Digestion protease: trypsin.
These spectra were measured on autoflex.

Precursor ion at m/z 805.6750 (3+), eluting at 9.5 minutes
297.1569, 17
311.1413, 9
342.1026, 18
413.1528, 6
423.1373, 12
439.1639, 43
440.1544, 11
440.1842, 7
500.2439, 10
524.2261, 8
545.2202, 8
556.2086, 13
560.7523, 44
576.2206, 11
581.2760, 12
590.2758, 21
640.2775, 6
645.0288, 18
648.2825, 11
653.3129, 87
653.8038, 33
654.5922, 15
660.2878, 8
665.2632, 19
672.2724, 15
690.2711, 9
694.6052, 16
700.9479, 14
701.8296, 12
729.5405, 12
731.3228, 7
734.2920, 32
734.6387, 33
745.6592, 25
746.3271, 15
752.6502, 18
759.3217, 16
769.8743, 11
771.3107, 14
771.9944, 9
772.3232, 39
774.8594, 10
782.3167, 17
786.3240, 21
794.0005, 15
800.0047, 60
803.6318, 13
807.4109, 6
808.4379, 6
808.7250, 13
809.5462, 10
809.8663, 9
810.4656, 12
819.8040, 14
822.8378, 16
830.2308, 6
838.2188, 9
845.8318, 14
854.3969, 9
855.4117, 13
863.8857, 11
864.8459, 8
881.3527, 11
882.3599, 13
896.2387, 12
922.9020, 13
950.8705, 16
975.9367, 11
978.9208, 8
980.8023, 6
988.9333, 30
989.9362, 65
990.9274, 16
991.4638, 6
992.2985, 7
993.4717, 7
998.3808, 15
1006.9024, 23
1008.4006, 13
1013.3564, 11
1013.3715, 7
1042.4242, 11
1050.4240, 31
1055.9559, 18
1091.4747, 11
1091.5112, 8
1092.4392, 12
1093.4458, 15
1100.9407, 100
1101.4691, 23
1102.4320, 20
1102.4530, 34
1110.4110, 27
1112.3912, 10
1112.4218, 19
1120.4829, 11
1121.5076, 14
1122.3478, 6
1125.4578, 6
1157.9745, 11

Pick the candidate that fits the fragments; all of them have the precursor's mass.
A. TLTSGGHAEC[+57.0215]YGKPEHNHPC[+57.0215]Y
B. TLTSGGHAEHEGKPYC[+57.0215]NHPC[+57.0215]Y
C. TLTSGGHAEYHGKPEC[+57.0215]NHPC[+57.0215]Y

B, namely TLTSGGHAEHEGKPYC[+57.0215]NHPC[+57.0215]Y. b and y ion matches: 10 for A, 17 for B and 10 for C.

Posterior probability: 99%
Assigned peaks: y3 (439.1639) | b11^2+ (560.7523) | y4 (576.2206) | b13^2+ (653.3129) | y5 (690.2711) | b14^2+ (701.8296) | y20^3+ (771.9944) | y12-H2O^2+ (772.3232) | b15-NH3^2+ (774.8594) | parent-NH3^3+ (800.0047) | y13^2+ (845.8318) | b9 (854.3969) | y14^2+ (881.3527) | b18^2+ (988.9333) | b10 (991.4638) | y17-NH3^2+ (998.3808) | y17^2+ (1006.9024) | y7 (1013.3564) | y18^2+ (1050.4240) | y19-NH3^2+ (1092.4392) | y19^2+ (1100.9407) | y8 (1110.4110) | b11 (1120.4829)